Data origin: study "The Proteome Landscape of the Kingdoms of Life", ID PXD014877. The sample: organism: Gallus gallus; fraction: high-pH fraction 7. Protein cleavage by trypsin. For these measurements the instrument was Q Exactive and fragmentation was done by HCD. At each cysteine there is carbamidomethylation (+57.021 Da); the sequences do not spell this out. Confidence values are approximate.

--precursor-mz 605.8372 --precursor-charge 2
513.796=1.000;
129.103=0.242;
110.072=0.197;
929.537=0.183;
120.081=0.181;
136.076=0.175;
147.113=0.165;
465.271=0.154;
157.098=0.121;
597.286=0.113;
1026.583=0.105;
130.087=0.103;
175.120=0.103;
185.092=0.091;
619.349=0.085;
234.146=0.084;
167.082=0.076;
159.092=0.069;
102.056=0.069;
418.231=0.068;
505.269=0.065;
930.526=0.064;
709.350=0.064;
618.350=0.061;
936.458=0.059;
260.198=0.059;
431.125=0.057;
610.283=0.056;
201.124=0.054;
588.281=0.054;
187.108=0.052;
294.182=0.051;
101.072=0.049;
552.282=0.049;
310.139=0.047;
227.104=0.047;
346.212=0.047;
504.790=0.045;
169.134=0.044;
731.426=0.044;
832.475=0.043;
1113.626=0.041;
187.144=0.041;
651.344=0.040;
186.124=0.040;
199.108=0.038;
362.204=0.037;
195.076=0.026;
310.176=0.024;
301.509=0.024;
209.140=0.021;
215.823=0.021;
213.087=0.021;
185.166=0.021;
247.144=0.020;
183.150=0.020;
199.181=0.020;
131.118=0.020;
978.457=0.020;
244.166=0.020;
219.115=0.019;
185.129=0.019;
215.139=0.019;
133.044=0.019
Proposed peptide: PSPPTLLSPSSK
P(correct): 99%
Other possibilities: none in contention
PTMs: none
Theoretical neutral mass: 1209.6605 Da
Precursor error: -0.5 ppm
Bond coverage: 10 of 11
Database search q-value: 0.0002
Source protein: R3H domain containing 1 (R3HDM1, A0A8V0ZI23)
Measured neutral mass: 1209.660 Da
Annotated peaks:
y1-H2O 129.10
y1-NH3 130.09
y1 147.11
a2 157.10
b2-H2O 167.08
b2 185.09
int. TL-CO 187.14
int. PT 199.11
int. LS 201.12
int. TL 215.14
y2 234.15
y4 418.23
y9^2 465.27
y10-H2O^2 504.79
y5 505.27
y10^2 513.80
y6 618.35
y7 731.43
y8 832.48
y9 929.54
y10 1026.58
y11 1113.63